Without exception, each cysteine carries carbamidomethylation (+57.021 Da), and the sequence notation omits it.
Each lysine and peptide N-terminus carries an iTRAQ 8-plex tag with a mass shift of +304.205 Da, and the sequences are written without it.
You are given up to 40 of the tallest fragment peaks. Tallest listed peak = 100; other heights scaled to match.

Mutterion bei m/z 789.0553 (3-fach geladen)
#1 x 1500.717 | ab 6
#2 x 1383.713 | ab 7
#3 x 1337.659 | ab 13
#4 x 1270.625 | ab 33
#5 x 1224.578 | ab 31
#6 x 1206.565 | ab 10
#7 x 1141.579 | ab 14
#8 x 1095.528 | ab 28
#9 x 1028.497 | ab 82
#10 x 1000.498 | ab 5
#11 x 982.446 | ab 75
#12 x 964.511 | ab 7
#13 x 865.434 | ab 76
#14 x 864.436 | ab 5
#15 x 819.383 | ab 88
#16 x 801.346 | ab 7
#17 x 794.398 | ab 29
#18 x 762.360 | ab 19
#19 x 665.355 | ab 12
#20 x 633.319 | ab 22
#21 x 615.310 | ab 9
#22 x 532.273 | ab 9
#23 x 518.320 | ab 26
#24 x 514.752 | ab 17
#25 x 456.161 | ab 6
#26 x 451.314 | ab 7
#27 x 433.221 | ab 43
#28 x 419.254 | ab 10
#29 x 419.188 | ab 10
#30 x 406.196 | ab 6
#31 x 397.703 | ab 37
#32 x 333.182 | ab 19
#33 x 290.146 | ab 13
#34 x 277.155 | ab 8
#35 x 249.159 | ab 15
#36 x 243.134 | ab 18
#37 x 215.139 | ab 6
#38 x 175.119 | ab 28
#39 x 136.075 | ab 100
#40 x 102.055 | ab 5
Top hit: NVM[Oxidation]EAYIELYGETIEDR
ID confidence: secure, 99%
Modified residues: oxidation on M3
Calculated mass: 2364.1462 Da
Mass error: -0.9 ppm
Matched intensity: 84%
Backbone bonds with an ion: 16 of 16
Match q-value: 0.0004
From protein: Annexin (PHATR_44109, B5Y5D4)
Residues: 293-309
Order not fixed by the main ion series: none
Marked peaks: y1 (175.119); y2 (290.146); y3 (419.188); y4 (532.273); y5 (633.319); y6 (762.360); y7 (819.383); y8 (982.446); y9 (1095.528); y10 (1224.578); y11 (1337.659); y12 (1500.717); b1 (419.254); b2 (518.320); b3 (665.355); b4 (794.398); b5 (865.434); b6 (1028.497); b7 (1141.579); b8 (1270.625); b9 (1383.713); y5-H2O (615.310); y10-H2O (1206.565); a6 (1000.498); TI internal (215.139); IE internal (243.134); YI-CO internal (249.159); YI internal (277.155); YIE internal (406.196); imm(E) (102.055); imm(Y) (136.075)

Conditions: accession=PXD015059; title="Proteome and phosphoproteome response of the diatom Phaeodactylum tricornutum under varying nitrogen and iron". Sample source (organism): Phaeodactylum tricornutum. Experimental condition: material: cells. The digest was prepared with trypsin. Run on LTQ Orbitrap Velos.